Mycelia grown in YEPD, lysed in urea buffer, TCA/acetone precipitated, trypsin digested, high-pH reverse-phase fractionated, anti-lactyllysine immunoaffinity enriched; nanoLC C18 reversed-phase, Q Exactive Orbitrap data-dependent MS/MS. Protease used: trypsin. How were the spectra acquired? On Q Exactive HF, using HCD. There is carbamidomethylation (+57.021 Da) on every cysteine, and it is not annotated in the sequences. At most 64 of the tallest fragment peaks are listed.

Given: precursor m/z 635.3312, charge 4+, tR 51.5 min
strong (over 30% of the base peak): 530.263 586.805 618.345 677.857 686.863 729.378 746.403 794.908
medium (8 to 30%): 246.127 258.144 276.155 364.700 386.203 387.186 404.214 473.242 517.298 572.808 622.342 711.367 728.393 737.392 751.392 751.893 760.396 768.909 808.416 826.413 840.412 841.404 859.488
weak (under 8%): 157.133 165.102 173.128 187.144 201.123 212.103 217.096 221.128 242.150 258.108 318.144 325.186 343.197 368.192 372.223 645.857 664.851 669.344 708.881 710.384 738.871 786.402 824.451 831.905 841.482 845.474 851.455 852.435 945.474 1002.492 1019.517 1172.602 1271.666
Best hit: M(+15.99)FRPLFHNLVTFCIQTIQEK - 99%
Modifications: oxidation on M1
Calculated monoisotopic mass: 2537.2923 Da
Cleavages seen: 13 of 19
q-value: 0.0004
Matched peaks:
677.857	b11-18^2
618.345	y5
746.403	y6
586.805	b9^2
530.263	b8^2
686.863	b11^2
729.378	y6-17
751.893	b12-18^2 M+1
751.392	b12-18^2
840.412	b13^2
859.488	y7
517.298	y4
728.393	y6-18
760.396	b12^2
404.214	y3
387.186	y3-17
386.203	y3-18
276.155	y2
364.700	y6-18^2
808.416	b6
258.144	y2-18
473.242	b7^2
173.128	internal VT-28
258.108	internal QE
242.150	internal IQ
945.474	b7
343.197	internal IQT
1019.517	y8
201.123	internal VT
1271.666	b10
831.905	b13-17^2
1002.492	y8-17
325.186	internal IQT-18
841.482	y7-18
1172.602	b9